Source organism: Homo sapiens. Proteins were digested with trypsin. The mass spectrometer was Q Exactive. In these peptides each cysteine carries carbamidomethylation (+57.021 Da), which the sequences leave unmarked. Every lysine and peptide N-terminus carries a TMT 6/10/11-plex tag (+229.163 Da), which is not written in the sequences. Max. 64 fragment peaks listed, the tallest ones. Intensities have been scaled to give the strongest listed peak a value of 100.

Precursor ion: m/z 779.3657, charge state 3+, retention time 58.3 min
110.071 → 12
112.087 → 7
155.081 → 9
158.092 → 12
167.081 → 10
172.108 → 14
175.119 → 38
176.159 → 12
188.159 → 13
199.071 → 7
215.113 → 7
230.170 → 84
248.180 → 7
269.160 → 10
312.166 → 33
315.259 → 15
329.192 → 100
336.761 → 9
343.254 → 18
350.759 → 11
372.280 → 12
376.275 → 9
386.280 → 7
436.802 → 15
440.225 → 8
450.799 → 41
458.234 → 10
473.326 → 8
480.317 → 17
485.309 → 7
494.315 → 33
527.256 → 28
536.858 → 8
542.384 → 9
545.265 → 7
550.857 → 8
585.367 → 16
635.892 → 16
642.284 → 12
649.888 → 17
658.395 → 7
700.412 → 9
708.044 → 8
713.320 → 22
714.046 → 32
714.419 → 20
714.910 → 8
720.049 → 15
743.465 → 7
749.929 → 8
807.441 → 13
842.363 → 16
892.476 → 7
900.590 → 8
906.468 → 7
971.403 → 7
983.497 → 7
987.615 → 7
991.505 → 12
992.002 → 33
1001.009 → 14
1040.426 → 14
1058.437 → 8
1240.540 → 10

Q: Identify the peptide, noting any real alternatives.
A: LKAESIS[Phospho]EEADS[Phospho]EPGR (confidence 0.90); LKAES[Phospho]ISEEADS[Phospho]EPGR (confidence 0.10)
Same sequence; the site is what is uncertain.

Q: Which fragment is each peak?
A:
- 175.119: y(1)+
- 329.192: y(3)+
- 458.234: y(4)+
- 343.254: b(1)+
- 350.759: b(2)++
- 386.280: b(3)++
- 900.590: b(4)+
- 450.799: b(4)++
- 987.615: b(5)+
- 494.315: b(5)++
- 550.857: b(6)++
- 158.092: y(1)-NH3+
- 215.113: y(2)-NH3+
- 312.166: y(3)-NH3+
- 440.225: y(4)-H2O+
- 527.256: y(5)-H3PO4+
- 642.284: y(6)-H3PO4+
- 713.320: y(7)-H3PO4+
- 842.363: y(8)-H3PO4+
- 971.403: y(9)-H3PO4+
- 485.309: b(5)-H2O++
- 585.367: b(7)-H3PO4++
- 649.888: b(8)-H3PO4++
- 749.929: b(10)-H3PO4++
- 807.441: b(11)-H3PO4++
- 315.259: a(1)+
- 155.081: PG internal
- 112.087: imm. R-NH3
- 230.170: cleaved tag

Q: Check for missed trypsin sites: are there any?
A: 1, after K2.

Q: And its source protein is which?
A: Bromodomain and WD repeat-containing protein 1 (BRWD1, Q9NSI6), residues 1782 to 1797.